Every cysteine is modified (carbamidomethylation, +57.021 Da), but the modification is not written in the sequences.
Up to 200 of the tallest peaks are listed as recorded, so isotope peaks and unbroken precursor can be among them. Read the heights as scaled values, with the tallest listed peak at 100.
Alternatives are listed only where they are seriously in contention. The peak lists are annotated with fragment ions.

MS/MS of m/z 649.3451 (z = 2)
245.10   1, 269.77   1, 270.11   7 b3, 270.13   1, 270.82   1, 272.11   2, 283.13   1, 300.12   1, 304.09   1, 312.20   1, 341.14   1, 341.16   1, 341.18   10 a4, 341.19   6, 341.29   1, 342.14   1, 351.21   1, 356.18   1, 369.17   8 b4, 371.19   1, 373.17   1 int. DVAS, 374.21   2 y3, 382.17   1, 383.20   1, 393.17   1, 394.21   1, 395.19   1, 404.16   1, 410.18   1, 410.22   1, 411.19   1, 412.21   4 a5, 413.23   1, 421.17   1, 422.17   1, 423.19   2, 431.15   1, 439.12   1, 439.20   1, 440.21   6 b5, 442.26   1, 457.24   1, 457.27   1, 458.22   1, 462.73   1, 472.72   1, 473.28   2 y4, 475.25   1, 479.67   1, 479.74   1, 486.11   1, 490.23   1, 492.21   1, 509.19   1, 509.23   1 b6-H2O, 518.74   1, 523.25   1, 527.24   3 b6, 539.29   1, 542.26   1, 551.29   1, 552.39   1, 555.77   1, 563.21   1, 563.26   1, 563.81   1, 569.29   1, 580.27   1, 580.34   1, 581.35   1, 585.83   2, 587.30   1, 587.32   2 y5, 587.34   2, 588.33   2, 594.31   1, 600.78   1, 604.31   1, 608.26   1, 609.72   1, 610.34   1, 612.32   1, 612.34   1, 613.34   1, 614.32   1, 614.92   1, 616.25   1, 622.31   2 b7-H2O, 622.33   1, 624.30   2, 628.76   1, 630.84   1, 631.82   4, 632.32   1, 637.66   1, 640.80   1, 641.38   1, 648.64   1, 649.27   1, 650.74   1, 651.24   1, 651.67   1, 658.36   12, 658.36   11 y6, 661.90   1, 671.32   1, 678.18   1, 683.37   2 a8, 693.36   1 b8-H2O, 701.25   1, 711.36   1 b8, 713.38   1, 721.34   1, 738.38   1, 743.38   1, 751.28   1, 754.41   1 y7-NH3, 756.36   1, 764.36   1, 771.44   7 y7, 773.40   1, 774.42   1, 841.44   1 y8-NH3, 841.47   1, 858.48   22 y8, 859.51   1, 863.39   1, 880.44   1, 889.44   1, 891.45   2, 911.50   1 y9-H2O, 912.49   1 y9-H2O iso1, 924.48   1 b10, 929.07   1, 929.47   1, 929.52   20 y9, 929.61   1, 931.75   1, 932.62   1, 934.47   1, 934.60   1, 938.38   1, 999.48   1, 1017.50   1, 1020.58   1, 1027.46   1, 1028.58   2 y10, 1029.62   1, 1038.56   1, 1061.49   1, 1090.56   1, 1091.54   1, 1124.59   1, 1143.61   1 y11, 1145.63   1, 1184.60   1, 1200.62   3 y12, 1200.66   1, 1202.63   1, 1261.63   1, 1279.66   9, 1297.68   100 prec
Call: PGDVASLANVQAR (confidence 99%)
PTMs: none
Chemical formula: C54H92N18O19
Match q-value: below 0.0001
Source protein: 16S rRNA m5C methyltransferase RsmB (rsmB, A0A0H3C582)
Protein positions: 328-340
Species: Caulobacter vibrioides
Precursor neutral mass: 1296.676 Da

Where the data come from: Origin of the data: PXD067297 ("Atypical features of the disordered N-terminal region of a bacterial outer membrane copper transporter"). Taxonomy: Caulobacter vibrioides NA1000. Sample details: strain: NA1000; medium: PYE. The protease used was trypsin. MS/MS acquired on timsTOF Pro.